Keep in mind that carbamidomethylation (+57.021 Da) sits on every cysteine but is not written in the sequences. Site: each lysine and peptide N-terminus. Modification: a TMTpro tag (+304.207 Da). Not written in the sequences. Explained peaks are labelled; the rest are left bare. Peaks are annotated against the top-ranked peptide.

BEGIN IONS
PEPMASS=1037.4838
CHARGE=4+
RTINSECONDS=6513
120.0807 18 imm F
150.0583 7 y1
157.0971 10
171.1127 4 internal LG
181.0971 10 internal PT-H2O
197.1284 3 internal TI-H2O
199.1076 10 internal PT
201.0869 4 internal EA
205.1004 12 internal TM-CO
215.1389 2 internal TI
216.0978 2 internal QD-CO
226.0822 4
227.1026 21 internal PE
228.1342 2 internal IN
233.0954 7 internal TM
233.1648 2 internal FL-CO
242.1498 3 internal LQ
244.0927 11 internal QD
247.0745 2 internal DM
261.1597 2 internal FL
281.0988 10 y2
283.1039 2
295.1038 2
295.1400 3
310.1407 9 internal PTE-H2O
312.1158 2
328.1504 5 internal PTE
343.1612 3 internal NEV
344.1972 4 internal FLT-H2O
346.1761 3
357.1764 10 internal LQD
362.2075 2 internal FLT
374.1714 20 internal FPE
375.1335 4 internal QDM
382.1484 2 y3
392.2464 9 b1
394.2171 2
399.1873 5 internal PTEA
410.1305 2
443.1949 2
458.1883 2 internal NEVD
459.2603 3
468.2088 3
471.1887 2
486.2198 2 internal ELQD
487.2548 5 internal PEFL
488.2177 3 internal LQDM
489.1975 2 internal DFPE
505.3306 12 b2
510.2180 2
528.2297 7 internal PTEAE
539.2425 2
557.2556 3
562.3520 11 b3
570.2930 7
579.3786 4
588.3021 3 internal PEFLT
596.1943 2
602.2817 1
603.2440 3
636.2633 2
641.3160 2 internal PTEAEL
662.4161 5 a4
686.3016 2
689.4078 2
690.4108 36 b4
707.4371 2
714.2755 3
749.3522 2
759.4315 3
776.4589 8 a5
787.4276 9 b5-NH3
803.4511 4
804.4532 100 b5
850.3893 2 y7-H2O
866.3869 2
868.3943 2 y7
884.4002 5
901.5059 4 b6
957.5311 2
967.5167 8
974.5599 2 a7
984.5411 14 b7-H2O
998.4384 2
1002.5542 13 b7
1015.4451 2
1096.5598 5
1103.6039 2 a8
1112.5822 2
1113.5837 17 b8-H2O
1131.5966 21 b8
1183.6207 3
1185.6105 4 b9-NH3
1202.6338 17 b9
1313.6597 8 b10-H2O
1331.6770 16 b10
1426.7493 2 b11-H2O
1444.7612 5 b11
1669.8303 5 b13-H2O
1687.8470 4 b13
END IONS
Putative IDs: {"SLGQNPTEAELQDMINEVDADGNGTIDFPEFLTMM": 0.99}
Molecular formula: C171[13C]7H277N41[15N]2O64S3
Error: -0.5 ppm
Specificity: one end was not made by the enzyme
Residues whose order the peaks leave open: Q12-D13, M14-F28, P29-L32

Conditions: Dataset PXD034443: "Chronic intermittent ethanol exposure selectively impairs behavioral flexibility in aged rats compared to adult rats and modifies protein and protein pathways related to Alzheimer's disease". Organism of origin: Rattus norvegicus. Sample details: material: hippocampus; time: young adult (8 weeks old at start); tmt mix: ethanol gavage and water gavage rats; fraction: 16. Enzyme used for proteolysis: trypsin. Instrument = Q Exactive HF.